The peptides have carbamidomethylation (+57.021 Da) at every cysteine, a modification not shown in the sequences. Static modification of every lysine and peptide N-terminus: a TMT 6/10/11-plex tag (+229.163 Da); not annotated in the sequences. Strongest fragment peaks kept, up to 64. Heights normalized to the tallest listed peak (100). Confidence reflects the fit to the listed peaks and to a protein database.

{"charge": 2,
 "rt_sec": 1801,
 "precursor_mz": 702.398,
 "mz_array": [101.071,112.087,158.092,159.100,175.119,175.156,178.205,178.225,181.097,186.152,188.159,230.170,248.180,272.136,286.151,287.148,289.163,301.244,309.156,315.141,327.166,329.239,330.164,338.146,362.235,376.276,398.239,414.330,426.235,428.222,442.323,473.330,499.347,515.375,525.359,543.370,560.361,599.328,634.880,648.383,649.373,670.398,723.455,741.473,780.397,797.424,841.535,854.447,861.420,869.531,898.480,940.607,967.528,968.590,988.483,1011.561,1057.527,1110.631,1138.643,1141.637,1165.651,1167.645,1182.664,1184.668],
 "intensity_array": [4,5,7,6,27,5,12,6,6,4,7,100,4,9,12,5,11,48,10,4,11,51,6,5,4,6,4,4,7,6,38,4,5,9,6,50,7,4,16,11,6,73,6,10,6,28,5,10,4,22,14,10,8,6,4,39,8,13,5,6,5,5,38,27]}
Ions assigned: {"175.119": "y1 +R", "289.163": "y2 +N", "861.420": "y7", "329.239": "b1 +V", "442.323": "b2 +L", "543.370": "b3 +T", "741.473": "b5 +PT", "869.531": "b6 +Q", "968.590": "b7 +V", "158.092": "y1-NH3", "272.136": "y2-NH3", "599.328": "y5-CH4SO", "797.424": "y7-CH4SO", "898.480": "y8-CH4SO", "1011.561": "y9-CH4SO", "525.359": "b3-H2O", "723.455": "b5-H2O", "301.244": "a1", "414.330": "a2", "515.375": "a3", "841.535": "a6", "940.607": "a7", "670.398": "prec-CH4SO^2", "309.156": "internal-PTQ-H2O", "327.166": "internal-PTQ", "426.235": "internal-PTQV", "101.071": "Imm-Q", "112.087": "Imm-R-NH3", "230.170": "intact tag"}
Proposed sequence: VLTPTQVM(+15.99)NR
Assignment confidence: 99%
Next best: nothing close
Mods: oxidation on M8; Calculated monoisotopic mass: 1402.7805 Da; Bonds covered: 8 of 9; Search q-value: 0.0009; Source protein: Phosphatidylethanolamine-binding protein 1 (Pebp1, P70296); Location: 40-49; Species: Mus musculus

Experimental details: This sample is of Mus musculus origin. Enzymatic digestion was performed using trypsin. Peptides were fragmented with HCD and the spectra were recorded on LTQ Orbitrap Elite.